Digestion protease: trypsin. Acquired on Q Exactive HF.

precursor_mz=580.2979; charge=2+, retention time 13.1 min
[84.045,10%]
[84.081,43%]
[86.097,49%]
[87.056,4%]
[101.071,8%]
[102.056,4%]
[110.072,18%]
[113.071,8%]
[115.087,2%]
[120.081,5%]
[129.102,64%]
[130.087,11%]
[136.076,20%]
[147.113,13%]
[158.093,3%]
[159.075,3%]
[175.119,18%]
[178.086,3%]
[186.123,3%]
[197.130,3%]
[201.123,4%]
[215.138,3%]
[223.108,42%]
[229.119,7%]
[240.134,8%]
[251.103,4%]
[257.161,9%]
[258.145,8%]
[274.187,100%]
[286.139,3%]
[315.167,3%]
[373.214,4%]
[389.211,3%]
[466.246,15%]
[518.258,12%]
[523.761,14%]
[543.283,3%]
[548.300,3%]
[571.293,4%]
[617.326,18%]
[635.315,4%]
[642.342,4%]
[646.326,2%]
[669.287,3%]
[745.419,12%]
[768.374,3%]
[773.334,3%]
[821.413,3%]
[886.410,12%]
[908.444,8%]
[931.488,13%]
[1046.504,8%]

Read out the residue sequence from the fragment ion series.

The 2+ precursor ion, m/z 580.2979, has neutral mass 1158.581 Da.

Take water plus a proton (19.018) as the start and read the y series from the C-terminus:
y1 175.119: +156.101 = R
y2 274.187: +99.068 = V
y3 389.211: +115.024 = D
y4 518.258: +129.047 = E
y5 617.326: +99.068 = V
y6 745.419: +128.093 = K
y ion 931.488: +186.069 = a gap consistent with W, or A + D, or E + G
y ion 1046.504: +115.016 = D
MH+ exceeds the last y ion by 113.08, corresponding to L/I

b ladder, read from the N-terminal end, beginning with a proton (1.007):
b2 229.119: +228.112 = a gap consistent with D + L/I, or E + V, or M + P
b3 286.139: +57.020 = G
b5 543.283: +257.144 = a gap consistent with E + K, or R + T
b6 642.342: +99.059 = V
b8 886.410: +244.068 = a gap consistent with D + E
From: last b ion; to: whole peptide (MH+ - H2O); difference: 255.17 = a gap consistent with R + V

Between the cleavages of b 286.139 and y 745.419, by the precursor mass: 129.04 = E

Sequence matched: IDGEKVEDVR (theoretical mass 1158.588 Da). Telling L from I takes more than these masses.

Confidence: 99%
Peaks accounted for:
imm(E-18): 84.05
imm(K-17): 84.08
imm(L/I): 86.10
imm(E): 102.06
y1-17: 158.09
y1: 175.12
a2: 201.12
b2: 229.12
y2-17: 257.16
a3: 258.15
y2: 274.19
b3: 286.14
int. GEK: 315.17
y6^2+: 373.21
y3: 389.21
y8^2+: 466.25
y4: 518.26
y9^2+: 523.76
b5: 543.28
prec-18^2+: 571.29
y5: 617.33
b6: 642.34
y6: 745.42
b8: 886.41
y8: 931.49
y9: 1046.50